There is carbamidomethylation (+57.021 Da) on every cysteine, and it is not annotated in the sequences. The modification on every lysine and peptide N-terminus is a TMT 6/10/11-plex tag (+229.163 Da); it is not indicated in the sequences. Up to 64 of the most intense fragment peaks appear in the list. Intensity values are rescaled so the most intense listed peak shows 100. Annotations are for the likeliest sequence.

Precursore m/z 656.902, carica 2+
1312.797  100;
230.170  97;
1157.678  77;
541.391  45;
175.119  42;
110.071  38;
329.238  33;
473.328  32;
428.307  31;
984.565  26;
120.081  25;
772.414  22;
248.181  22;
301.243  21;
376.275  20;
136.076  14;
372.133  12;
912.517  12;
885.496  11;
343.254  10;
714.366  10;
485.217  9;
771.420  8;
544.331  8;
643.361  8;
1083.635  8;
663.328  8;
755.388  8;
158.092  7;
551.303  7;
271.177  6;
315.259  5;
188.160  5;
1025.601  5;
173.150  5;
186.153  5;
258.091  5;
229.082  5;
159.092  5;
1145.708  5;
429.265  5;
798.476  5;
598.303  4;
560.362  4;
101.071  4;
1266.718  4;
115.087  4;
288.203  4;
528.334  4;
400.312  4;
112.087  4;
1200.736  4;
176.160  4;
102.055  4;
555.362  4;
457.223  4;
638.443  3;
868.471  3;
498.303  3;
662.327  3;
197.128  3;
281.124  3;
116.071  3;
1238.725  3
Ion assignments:
175.119	y1
288.203	y2
772.414	y6
885.496	y7
984.565	y8
329.238	b1
428.307	b2
541.391	b3
638.443	b4
798.476	b5
912.517	b6
1025.601	b7
158.092	y1-NH3
271.177	y2-NH3
498.303	y4-NH3
755.388	y6-NH3
868.471	y7-NH3
301.243	a1
400.312	a2
1312.797	parent
372.133	internal PCN
485.217	internal LPCN
598.303	internal PCNLL
112.087	immonium R-NH3
230.170	intact tag
Assignment: VVLPCNLLR, very strong, 99%
Formula: C56[13C]4H106N15[15N]O14S | Monoisotopic mass: 1311.7900 Da | Bond coverage: 8 of 8 | Protein's organism: Homo sapiens | Measured neutral mass: 1311.789 Da | Order not shown by the fragments: none

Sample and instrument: The specimen is from Homo sapiens. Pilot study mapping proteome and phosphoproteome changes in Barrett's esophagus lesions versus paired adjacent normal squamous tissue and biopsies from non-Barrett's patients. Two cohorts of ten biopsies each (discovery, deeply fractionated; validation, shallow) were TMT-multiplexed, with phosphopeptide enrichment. Experimental condition: material: esophageal biopsy; multiplexed: Barrett's esophagus, paired adjacent normal and non-Barrett's control biopsies. Digestion was done with trypsin. Instrument | Q Exactive HF-X. Note that fragments of known charge are reported as if singly charged.